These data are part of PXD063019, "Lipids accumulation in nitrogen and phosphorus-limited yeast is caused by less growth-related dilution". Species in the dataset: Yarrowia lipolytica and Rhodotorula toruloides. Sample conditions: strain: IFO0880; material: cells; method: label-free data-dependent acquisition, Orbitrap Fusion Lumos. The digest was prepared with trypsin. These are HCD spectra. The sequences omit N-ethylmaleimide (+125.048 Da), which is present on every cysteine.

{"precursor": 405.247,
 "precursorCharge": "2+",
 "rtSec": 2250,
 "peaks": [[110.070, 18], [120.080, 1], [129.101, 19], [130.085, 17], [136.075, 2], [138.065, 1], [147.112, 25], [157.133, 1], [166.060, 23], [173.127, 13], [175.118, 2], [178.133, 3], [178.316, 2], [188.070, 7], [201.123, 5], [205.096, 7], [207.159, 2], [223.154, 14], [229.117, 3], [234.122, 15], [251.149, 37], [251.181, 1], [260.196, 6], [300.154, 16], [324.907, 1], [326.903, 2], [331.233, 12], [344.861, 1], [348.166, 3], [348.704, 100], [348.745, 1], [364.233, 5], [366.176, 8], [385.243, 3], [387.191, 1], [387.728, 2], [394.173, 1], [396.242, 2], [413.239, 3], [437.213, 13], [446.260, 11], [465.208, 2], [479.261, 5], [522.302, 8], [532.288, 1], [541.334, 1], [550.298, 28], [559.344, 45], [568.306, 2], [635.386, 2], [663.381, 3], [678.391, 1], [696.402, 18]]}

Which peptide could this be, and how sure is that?
IHLDALK (almost certain)

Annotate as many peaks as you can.
110.07 Imm-H, 129.10 y1-H2O, 130.09 y1-NH3, 147.11 y1, 201.12 internal LD-CO, 223.15 a2, 229.12 internal LD, 251.15 b2, 260.20 y2, 300.15 internal LDA, 331.23 y3, 348.70 y6²⁺, 364.23 b3, 366.18 internal HLD, 396.24 prec-H2O²⁺, 413.24 internal LDAL, 437.21 internal HLDA, 446.26 y4, 479.26 b4, 522.30 a5, 532.29 b5-H2O, 541.33 y5-H2O, 550.30 b5, 559.34 y5, 635.39 a6, 663.38 b6, 678.39 y6-H2O, 696.40 y6

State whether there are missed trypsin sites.
No site was missed.